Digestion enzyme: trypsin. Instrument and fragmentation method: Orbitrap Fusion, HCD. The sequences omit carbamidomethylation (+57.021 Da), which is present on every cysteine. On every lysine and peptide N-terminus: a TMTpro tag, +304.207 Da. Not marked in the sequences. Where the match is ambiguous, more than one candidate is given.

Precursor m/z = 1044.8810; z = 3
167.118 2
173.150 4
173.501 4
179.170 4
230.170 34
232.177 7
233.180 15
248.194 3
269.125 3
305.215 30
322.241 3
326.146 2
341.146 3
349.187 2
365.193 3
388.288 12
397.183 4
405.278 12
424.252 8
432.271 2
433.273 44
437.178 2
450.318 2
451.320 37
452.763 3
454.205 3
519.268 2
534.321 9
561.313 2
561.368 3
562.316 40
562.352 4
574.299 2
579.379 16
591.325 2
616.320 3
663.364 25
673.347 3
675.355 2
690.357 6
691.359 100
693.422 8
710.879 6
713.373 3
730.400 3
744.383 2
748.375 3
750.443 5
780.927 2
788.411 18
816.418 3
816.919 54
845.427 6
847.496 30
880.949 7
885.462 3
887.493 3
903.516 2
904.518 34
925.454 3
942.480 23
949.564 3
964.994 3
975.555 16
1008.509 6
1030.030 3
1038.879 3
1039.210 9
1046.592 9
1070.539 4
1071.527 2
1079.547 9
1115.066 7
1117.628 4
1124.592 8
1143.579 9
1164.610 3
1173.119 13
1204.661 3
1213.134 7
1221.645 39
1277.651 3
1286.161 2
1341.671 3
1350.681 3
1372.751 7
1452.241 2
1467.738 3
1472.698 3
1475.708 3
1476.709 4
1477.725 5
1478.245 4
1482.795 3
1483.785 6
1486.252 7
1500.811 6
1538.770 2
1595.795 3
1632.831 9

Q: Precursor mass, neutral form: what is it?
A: That works out to 3131.621 Da: (m/z − 1.00728) × 3.

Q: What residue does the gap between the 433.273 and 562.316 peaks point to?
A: The gap comes to 129.043. The residue that fits is glutamate (E), residue mass 129.043.

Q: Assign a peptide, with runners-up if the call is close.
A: QEEPPPGPQRPDQPASAAAGPGNQK
Assignment confidence: 0.98

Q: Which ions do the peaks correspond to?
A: 269.13 internal-PGN, 305.22 whole tag, 326.15 internal-GPGN, 341.15 internal-PDQ, 349.19 internal-PPPG, 397.18 internal-PGNQ, 405.28 a1, 424.25 y5(2+), 433.27 b1, 451.32 y1, 452.76 y6(2+), 534.32 a2, 561.37 y2-18, 562.32 b2, 562.35 y2-17, 574.30 internal-PPPGPQ, 579.38 y2, 663.36 a3, 673.35 b3-18, 691.36 b3, 693.42 y3, 710.88 b10(2+), 750.44 y4, 788.41 b4, 816.92 b12(2+), 847.50 y5, 880.95 b13(2+), 885.46 b5, 887.49 y6-17, 904.52 y6, 964.99 b15(2+), 975.56 y7, 1008.51 b16(2+), 1038.88 prec-18(3+), 1039.21 prec-17(3+), 1046.59 y8, 1070.54 b18-18(2+), 1079.55 b18(2+), 1115.07 b19(2+), 1117.63 y9, 1124.59 y20(2+), 1143.58 b20(2+), 1164.61 y21-17(2+), 1173.12 y21(2+), 1204.66 y10, 1213.13 y22-17(2+), 1221.65 y22(2+), 1286.16 y23(2+), 1341.67 b24(2+), 1350.68 y24(2+), 1372.75 y12, 1482.80 y13-18, 1483.79 y13-17, 1500.81 y13, 1632.83 b12

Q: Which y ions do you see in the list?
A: y1, y2, y3, y4, y5, y6, y7, y8, y9, y10, y12, y13, y20, y21, y22, y23 and y24.

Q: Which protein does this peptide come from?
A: RCG51149 (Trir, A6IY38), residues 77 to 101.

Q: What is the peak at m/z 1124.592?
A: Ion y20(2+) is the peak at m/z 1124.592: the last 20 residues (PGPQRPDQPASAAAGPGNQK), charge 2+.